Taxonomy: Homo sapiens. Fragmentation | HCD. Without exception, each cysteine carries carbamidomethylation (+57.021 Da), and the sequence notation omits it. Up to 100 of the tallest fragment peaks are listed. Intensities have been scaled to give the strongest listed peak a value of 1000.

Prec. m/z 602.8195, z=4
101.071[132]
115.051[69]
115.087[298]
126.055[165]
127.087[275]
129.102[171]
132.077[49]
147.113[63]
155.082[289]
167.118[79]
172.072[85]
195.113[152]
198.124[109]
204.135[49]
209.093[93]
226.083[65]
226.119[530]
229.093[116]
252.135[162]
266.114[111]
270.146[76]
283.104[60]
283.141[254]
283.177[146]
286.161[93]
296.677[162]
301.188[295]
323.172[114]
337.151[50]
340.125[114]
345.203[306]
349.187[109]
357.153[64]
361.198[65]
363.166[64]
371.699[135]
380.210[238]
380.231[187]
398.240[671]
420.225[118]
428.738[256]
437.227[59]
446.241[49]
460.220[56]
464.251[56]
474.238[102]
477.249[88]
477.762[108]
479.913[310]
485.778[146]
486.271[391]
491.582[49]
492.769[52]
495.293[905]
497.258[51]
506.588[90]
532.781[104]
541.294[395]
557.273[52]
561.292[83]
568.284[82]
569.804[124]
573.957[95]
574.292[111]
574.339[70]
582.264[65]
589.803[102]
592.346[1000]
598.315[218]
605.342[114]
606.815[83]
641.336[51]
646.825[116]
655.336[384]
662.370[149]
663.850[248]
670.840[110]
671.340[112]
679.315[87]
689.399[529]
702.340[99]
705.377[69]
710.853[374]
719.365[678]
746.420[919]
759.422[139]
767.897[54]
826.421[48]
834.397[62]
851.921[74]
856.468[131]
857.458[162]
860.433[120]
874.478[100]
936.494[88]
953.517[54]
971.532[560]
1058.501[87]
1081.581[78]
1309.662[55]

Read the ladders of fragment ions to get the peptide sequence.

The precursor sits at m/z 602.8195 with charge 4+, so the neutral mass is 2407.249 Da.

y ladder, read from the C-terminal end, beginning with water plus a proton (19.018):
y1 147.113: +128.095 = K
y2 204.135: +57.022 = G
y3 301.188: +97.053 = P
y4 398.240: +97.052 = P
y5 495.293: +97.053 = P
y6 592.346: +97.053 = P
y7 689.399: +97.053 = P
y8 746.420: +57.021 = G
y9 874.478: +128.058 = Q
y10 971.532: +97.054 = P
Difference between MH+ and the last y ion: 1436.72 = an unresolved gap

Take a proton (1.007) as the start and read the b series from the N-terminus:
b2 195.113: +194.106 = maybe P + P
b3 252.135: +57.022 = G
b4 380.231: +128.096 = K
b6 605.342: +225.111 = a gap that may be P + Q (this step gives no order)
b8 759.422: +154.080 = a gap that may be G + P (this step gives no order)
b9 856.468: +97.046 = P
b10 953.517: +97.049 = P
b11 1081.581: +128.064 = Q
b ion 1309.662: +228.081 = a gap that may be M + P, or N + N (this step gives no order)

Across the two ladders, b 1309.662 to the complement of y 971.532: 128.07 = Q

From these steps alone: <gap 194.106>GK<gap 225.111><gap 154.080>PPQ<gap 228.081>QPQGPPPPPGK.

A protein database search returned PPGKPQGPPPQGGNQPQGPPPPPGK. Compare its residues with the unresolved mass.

- PP: calculated 194.106, observed 194.106
- PQ: calculated 225.111, observed 225.111
- GP: calculated 154.074, observed 154.080
- GGN: calculated 228.086, observed 228.081
Its calculated mass is 2407.240 Da, and the precursor gives 2407.249.

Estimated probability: 99%
Ion assignments: 101.07 imm. Q, 115.05 internal-GG, 127.09 internal-PG-CO, 129.10 y1-H2O, 147.11 y1, 155.08 internal-PG, 167.12 a2, 172.07 internal-GN, 195.11 b2, 198.12 internal-PQ-CO, 204.14 y2, 226.12 internal-PQ, 229.09 internal-GGN, 252.14 b3, 283.14 internal-PQG, 283.18 y3-H2O, 296.68 y6^2, 301.19 y3, 323.17 b7-NH3^2, 345.20 y7^2, 349.19 internal-GPPP, 357.15 internal-QGGN, 371.70 b8-NH3^2, 380.21 b8^2, 380.23 b4, 398.24 y4, 420.23 b9-NH3^2, 428.74 b9^2, 446.24 internal-PPPPG, 477.25 internal-PQGPP, 486.27 y10^2, 495.29 y5, 532.78 b11-NH3^2, 541.29 b11^2, 561.29 b12-NH3^2, 569.80 b12^2, 582.26 internal-PQGGNQ, 589.80 b13-NH3^2, 592.35 y6, 598.32 b13^2, 605.34 b6, 646.83 b14-NH3^2, 655.34 b14^2, 689.40 y7, 710.85 b15-NH3^2, 719.37 b15^2, 746.42 y8, 759.42 b8, 767.90 b16^2, 851.92 b18-NH3^2, 856.47 b9, 857.46 y9-NH3, 860.43 b18^2, 874.48 y9, 936.49 b10-NH3, 953.52 b10, 971.53 y10, 1081.58 b11, 1309.66 b14